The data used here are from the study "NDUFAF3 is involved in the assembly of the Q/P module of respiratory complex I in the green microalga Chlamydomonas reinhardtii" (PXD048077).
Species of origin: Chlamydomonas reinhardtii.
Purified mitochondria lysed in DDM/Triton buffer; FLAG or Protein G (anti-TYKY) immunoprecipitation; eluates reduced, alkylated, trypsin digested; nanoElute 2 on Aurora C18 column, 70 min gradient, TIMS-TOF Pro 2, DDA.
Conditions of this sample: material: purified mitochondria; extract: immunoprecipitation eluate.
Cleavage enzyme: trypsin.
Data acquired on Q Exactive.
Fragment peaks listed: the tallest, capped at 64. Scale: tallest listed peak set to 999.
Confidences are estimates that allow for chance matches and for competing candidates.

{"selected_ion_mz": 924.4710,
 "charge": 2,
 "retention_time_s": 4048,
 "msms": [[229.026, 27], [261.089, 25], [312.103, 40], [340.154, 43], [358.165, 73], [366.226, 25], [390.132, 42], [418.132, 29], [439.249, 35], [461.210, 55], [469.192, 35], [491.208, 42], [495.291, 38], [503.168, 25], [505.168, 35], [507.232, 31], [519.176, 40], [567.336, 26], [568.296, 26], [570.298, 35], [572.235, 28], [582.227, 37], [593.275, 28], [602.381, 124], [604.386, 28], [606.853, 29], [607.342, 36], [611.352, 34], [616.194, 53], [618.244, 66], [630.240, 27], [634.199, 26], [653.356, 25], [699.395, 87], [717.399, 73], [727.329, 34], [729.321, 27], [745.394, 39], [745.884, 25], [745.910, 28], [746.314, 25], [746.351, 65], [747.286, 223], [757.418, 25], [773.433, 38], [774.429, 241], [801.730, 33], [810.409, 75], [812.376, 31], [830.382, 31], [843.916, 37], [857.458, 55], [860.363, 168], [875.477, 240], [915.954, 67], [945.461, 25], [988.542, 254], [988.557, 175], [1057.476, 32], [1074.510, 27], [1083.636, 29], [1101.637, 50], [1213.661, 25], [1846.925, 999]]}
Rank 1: LDEMEELLTGN[+0.9840]RIWK
Confidence in the match: very likely
Close rivals: none close
Modified residues: deamidation on N11
Monoisotopic mass: 1846.9135 Da
Mass error: +7.5 ppm
Matched intensity: 42%
Backbone bonds with an ion: 9 of 14
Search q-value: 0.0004
Precursor neutral mass: 1846.927 Da
Order not shown by the fragments: L1-D2, M4-E5, R12-K15
Ions assigned:
774.429  y6
875.477  y7
747.286  b6
988.557  y8
860.363  b7
602.381  y4
810.409  y13²⁺
358.165  b3
717.399  y5
915.954  p-NH3²⁺
618.244  b5
857.458  y7-H2O
1101.637  y9
340.154  b3-H2O
390.132  int. EME
519.176  int. EMEE
607.342  y10-NH3²⁺
1083.636  y9-H2O
1074.510  b9
745.884  y12²⁺
1213.661  y10-NH3